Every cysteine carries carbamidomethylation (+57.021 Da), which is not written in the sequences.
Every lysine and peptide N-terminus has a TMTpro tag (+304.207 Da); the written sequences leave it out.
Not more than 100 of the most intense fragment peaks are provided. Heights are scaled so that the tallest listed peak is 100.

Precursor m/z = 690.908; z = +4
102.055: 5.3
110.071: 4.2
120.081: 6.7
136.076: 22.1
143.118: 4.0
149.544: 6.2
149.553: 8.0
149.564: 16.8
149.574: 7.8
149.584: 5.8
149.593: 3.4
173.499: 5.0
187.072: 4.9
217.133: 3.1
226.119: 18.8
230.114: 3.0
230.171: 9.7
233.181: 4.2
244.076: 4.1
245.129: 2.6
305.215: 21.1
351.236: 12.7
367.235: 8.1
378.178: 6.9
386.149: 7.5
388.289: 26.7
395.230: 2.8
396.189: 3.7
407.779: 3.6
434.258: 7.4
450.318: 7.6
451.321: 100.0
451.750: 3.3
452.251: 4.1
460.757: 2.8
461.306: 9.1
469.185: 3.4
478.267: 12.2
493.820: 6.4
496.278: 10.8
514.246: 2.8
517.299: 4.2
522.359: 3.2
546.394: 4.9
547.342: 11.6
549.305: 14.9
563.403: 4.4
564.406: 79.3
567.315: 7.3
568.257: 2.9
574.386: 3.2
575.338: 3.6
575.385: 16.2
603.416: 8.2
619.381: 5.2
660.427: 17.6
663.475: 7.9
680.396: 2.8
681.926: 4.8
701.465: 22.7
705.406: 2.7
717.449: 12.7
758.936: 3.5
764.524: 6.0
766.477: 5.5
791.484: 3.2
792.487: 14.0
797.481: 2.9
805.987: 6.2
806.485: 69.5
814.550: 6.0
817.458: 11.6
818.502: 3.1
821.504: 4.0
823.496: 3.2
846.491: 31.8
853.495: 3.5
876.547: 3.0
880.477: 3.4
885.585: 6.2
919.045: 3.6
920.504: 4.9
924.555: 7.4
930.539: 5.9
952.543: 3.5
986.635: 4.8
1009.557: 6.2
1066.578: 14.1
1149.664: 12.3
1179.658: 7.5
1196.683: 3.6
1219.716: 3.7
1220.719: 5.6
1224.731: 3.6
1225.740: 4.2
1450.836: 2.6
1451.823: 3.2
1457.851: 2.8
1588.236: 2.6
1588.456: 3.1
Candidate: ELLGEYGLKPQCTVIK
Probability: 99%
Modified residues: only the fixed ones | Formula: C107[13C]21H213N23[15N]6O34S | Calculated mass: 2759.6077 Da | Organism: Mus musculus | Neutral mass: 2759.603 Da | Residues the ladder does not order: P10-Q11
Ion assignments:
mz,ion
102.055,Imm-E
136.076,Imm-Y
187.072,int. GE
226.119,int. PQ
305.215,intact tag
386.149,int. PQC
434.258,b1
451.321,y1
546.394,y2-H2O
547.342,b2
564.406,y2
575.338,y7++
603.416,int. GLK
660.427,b3
663.475,y3
717.449,b4
764.524,y4
766.477,int. YGLK
791.484,y8++
797.481,b9-H2O++
806.485,b9++
818.502,a5
846.491,b5
876.547,y10++
919.045,b11++
924.555,y5
1009.557,b6
1066.578,b7
1149.664,y7
1179.658,b8

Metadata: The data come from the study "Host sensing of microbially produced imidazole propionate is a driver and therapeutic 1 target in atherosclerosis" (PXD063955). The material is from Mus musculus. The protein sample was treated with trypsin for digestion. Acquired on Orbitrap Fusion with HCD.